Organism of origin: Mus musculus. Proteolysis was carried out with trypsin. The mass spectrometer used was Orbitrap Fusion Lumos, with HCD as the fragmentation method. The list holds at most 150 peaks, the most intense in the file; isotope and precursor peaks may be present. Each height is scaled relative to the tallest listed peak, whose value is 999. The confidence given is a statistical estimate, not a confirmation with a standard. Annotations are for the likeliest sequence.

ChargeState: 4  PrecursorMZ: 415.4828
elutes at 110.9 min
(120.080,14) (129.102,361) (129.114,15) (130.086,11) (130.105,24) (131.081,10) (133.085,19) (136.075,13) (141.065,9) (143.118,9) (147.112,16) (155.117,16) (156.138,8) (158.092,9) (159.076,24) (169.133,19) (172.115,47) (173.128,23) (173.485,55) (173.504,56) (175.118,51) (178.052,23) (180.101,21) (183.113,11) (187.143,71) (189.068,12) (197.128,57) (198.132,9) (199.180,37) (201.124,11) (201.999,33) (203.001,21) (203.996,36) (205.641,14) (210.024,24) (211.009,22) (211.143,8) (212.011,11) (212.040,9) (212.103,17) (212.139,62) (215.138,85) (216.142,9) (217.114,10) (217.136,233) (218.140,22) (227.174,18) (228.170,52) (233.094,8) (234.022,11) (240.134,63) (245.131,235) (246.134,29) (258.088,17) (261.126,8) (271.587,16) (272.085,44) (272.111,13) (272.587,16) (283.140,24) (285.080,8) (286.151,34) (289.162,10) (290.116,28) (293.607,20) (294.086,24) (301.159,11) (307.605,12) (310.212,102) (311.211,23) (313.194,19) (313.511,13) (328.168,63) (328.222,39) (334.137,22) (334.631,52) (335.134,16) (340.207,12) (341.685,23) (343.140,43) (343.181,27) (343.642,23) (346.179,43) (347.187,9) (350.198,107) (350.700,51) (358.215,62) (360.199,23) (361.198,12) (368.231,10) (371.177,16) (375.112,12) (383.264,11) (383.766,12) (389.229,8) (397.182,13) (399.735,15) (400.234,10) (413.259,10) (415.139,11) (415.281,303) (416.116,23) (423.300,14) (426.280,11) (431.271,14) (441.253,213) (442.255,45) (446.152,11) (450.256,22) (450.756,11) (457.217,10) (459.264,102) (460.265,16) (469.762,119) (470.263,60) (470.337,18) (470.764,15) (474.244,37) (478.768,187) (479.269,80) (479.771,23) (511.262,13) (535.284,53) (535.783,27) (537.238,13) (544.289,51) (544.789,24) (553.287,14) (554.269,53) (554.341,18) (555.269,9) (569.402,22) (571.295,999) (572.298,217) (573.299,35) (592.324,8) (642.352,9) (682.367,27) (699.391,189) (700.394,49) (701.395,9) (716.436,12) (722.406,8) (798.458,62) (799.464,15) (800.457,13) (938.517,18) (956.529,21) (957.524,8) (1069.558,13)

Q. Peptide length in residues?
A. 15 residues in total.

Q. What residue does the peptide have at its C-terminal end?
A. Arginine (R)

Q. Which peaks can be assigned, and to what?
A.
- 175.118: y1
- 289.162: y2
- 360.199: y3
- 474.244: y4
- 571.295: y5
- 286.151: y5(2+)
- 699.391: y6
- 350.198: y6(2+)
- 798.458: y7
- 399.735: y7(2+)
- 450.256: y8(2+)
- 956.529: y9
- 478.768: y9(2+)
- 544.289: y10(2+)
- 245.131: b2
- 358.215: b3
- 459.264: b4
- 158.092: y1-17
- 457.217: y4-17
- 554.269: y5-17
- 682.367: y6-17
- 341.685: y6-17(2+)
- 938.517: y9-18
- 469.762: y9-18(2+)
- 1069.558: y10-18
- 535.284: y10-18(2+)
- 592.324: y11-17(2+)
- 642.352: y12-18(2+)
- 340.207: b3-18
- 441.253: b4-18
- 554.341: b5-18
- 217.136: a2
- 431.271: a4
- 131.081: int GT-28
- 141.065: int GT-18
- 159.076: int GT
- 173.128: int TV-28
- 183.113: int TV-18
- 187.143: int IT-28
- 189.068: int MG
- 197.128: int IT-18
- 199.180: int LI-28
- 201.124: int TV
- 212.103: int PN
- 215.138: int IT
- 227.174: int LI
- 228.170: int VK
- 283.140: int PNA
- 290.116: int MGT
- 310.212: int LIT-18
- 328.168: int TIM-18
- 328.222: int LIT
- 346.179: int TIM
- 397.182: int PNAN
- 129.114: imm R
- 198.132: int IT-18 M+1
- 216.142: int IT M+1
- 218.140: a2 M+1
- 246.134: b2 M+1
- 350.700: y6(2+) M+1
- 400.234: y7(2+) M+1
- 442.255: b4-18 M+1
- 450.756: y8(2+) M+1
- 460.265: b4 M+1
- 470.263: y9-18(2+) M+1
- 470.764: y9-18(2+) M+2
- 479.269: y9(2+) M+1
- 479.771: y9(2+) M+2
- 535.783: y10-18(2+) M+1
- 544.789: y10(2+) M+1
- 555.269: y5-17 M+1
- 572.298: y5 M+1
- 573.299: y5 M+2
- 700.394: y6 M+1
- 701.395: y6 M+2
- 799.464: y7 M+1

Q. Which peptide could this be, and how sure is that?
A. MLITIMGTVKPNANR - confident, 99%

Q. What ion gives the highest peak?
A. Ion y5 is the peak at m/z 571.295: the last 5 residues (PNANR), charge 1+.

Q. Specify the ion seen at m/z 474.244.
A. m/z 474.244 is identified as y4, representing the last 4 residues (NANR), charge 1+.